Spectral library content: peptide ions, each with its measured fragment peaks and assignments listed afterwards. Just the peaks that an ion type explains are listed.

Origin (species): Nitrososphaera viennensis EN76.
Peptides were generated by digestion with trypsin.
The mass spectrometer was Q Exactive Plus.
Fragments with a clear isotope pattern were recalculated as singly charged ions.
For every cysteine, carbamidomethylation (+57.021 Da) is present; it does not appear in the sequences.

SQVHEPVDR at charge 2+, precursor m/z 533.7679
175.119: 100 = y1
486.265: 61 = y4
615.311: 75 = y5
752.369: 71 = y6
Match confidence: very high, 98%

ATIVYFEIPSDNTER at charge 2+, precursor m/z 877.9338
136.076: 8 = immonium Y
173.093: 3 = b2
175.119: 11 = y1
185.165: 3 = internal-IV-CO
213.160: 1 = internal-IV
215.139: 2 = internal-TI
235.143: 2 = internal-VY-CO
263.139: 3 = internal-VY
268.165: 56 = b3-H2O
277.118: 3 = internal-FE
283.144: 2 = internal-YF-CO
286.176: 23 = b3
311.138: 3 = internal-YF
314.205: 3 = internal-TIV
357.250: 4 = a4
367.233: 1 = b4-H2O
385.244: 18 = b4
390.200: 3 = internal-FEI
440.179: 3 = internal-YFE
519.249: 12 = y4
530.297: 2 = b5-H2O
539.246: 2 = internal-VYFE
634.281: 1 = y5
721.305: 1 = y6
800.349: 1 = y7-H2O
801.339: 3 = y7-NH3
818.364: 100 = y7
931.452: 24 = y8
1060.490: 31 = y9
1207.563: 55 = y10
1370.628: 45 = y11
1469.695: 6 = y12
Match confidence: very high, 99%

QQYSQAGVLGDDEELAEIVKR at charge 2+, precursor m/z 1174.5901
175.119: 23 = y1
200.104: 2 = internal-QA
216.099: 2 = internal-SQ
223.107: 1 = internal-YS-CO
239.114: 11 = b2-H2O
240.098: 14 = b2-NH3
251.104: 1 = internal-YS
257.124: 21 = b2
303.215: 9 = y2
344.156: 1 = internal-SQAG
379.163: 4 = internal-QYS
402.177: 7 = b3-H2O
402.284: 13 = y3
403.161: 21 = b3-NH3
420.187: 9 = b3
489.211: 9 = b4-H2O
490.193: 14 = b4-NH3
507.221: 10 = b4
515.368: 12 = y4
617.268: 5 = b5-H2O
618.255: 11 = b5-NH3
635.282: 4 = b5
644.410: 10 = y5
688.304: 5 = b6-H2O
689.289: 26 = b6-NH3
706.323: 3 = b6
715.446: 10 = y6
745.327: 2 = b7-H2O
746.313: 13 = b7-NH3
763.330: 2 = b7
828.530: 10 = y7
844.394: 6 = b8-H2O
845.380: 12 = b8-NH3
862.405: 7 = b8
957.578: 2 = y8
975.492: 1 = b9
1086.620: 17 = y9
1129.525: 1 = b11-H2O
1201.639: 24 = y10
1316.677: 8 = y11
1356.684: 2 = y12-NH3
1373.690: 100 = y12
1486.776: 100 = y13
1585.848: 15 = y14
1642.866: 75 = y15
1713.897: 48 = y16
1841.977: 3 = y17
1842.966: 6 = y17 isotope
1929.013: 10 = y18
2092.055: 25 = y19
2348.187: 30 = parent
Match confidence: very high, 99%

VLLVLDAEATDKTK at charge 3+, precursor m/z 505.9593
129.103: 11 = y1-H2O
147.113: 2 = y1
185.165: 100 = a2
199.180: 3 = internal-LL-CO
201.087: 2 = internal-AE
213.160: 49 = b2
227.175: 11 = internal-LL
229.118: 4 = internal-LD
300.155: 3 = internal-LDA
326.246: 7 = b3
328.184: 3 = internal-VLD
376.255: 9 = y3
491.283: 2 = y4
546.281: 7 = y10 2+
592.328: 2 = y5
663.368: 8 = y6
774.398: 2 = y7-H2O
792.408: 3 = y7
863.446: 13 = y8
978.475: 20 = y9
1091.557: 22 = y10
Match confidence: very high, 99%

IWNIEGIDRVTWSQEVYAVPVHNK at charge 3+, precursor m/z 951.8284
200.140: 5 = internal-NI-CO
216.098: 5 = internal-SQ
228.134: 4 = internal-NI
235.107: 2 = internal-YA
243.134: 2 = internal-IE
252.108: 4 = internal-HN
258.107: 2 = internal-QE
261.156: 6 = y2
272.176: 23 = a2
300.170: 31 = b2
301.129: 9 = internal-WN
334.187: 2 = internal-PVH
345.139: 3 = internal-SQE
357.175: 4 = internal-NIE
398.214: 24 = y3
414.213: 46 = b3
527.295: 11 = b4
594.337: 100 = y5
693.408: 15 = y6
764.442: 20 = y7
927.504: 41 = y8
1026.576: 21 = y9
1099.564: 6 = y19 2+
1155.625: 14 = y10
1283.676: 2 = y11
1297.686: 12 = b11
1483.771: 4 = b12
2327.179: 14 = y20
2554.308: 28 = y22
Match confidence: very high, 99%